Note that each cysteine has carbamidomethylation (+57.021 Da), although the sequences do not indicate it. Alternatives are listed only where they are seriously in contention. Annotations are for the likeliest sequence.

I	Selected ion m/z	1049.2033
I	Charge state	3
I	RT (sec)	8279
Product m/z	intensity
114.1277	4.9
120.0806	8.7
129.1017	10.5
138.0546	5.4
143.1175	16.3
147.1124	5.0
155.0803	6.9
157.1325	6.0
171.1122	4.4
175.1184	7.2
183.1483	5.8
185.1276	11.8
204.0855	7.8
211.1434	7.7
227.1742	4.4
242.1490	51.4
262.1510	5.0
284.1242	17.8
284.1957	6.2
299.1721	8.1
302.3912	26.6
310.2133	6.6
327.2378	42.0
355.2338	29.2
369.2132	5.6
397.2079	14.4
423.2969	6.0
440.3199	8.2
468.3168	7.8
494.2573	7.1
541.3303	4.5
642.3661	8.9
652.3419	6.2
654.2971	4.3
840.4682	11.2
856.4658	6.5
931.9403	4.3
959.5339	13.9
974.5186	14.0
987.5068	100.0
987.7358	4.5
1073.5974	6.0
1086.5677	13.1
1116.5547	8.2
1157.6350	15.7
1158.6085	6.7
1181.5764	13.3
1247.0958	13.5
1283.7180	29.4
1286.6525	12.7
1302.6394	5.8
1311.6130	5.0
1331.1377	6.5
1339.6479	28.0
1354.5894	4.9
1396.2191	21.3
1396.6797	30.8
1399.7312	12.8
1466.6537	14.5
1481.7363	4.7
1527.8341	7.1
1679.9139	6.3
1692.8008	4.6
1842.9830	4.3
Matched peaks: y(1) = 175.1184, y(2) = 262.1510, y(9) = 987.5068, y(9)²⁺ = 494.2573, y(10) = 1086.5677, y(11) = 1157.6350, y(12) = 1286.6525, y(13) = 1399.7312, y(14) = 1527.8341, y(17) = 1842.9830, y(21)²⁺ = 1181.5764, y(22)²⁺ = 1247.0958, y(24)²⁺ = 1339.6479, b(2) = 185.1276, b(3) = 242.1490, b(4) = 355.2338, b(5) = 468.3168, y(23)-NH3²⁺ = 1302.6394, y(24)-NH3²⁺ = 1331.1377, a(2) = 157.1325, a(4) = 327.2378, a(5) = 440.3199, int GI-CO = 143.1175, int GI = 171.1122, int IL = 227.1742, int GIL = 284.1957, int LGQ = 299.1721, int EAVP = 397.2079
First choice: LAGILGQMMECVSLDKLEAVPSEEALVSR
Confidence: 0.99
Other candidates: nothing close
Chemical formula: C134H229N35O45S3; Bonds covered: 15 of 28; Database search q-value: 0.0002; Observed mass: 3144.588 Da; Stretches of unproven order: L1-A2, G6-Q7, M9-V12, S13-D15, P21-V27

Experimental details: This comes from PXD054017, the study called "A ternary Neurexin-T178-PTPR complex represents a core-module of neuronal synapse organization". The study's record names Mus musculus and Rattus norvegicus. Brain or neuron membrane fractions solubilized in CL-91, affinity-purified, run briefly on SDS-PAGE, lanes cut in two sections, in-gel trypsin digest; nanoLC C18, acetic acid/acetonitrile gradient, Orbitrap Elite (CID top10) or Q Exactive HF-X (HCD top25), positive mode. Sample details: material: brain membrane fraction; treatment: none (input membranes); method: Q Exactive HF-X, HCD top25. Digest: trypsin. Fragmentation was done with HCD.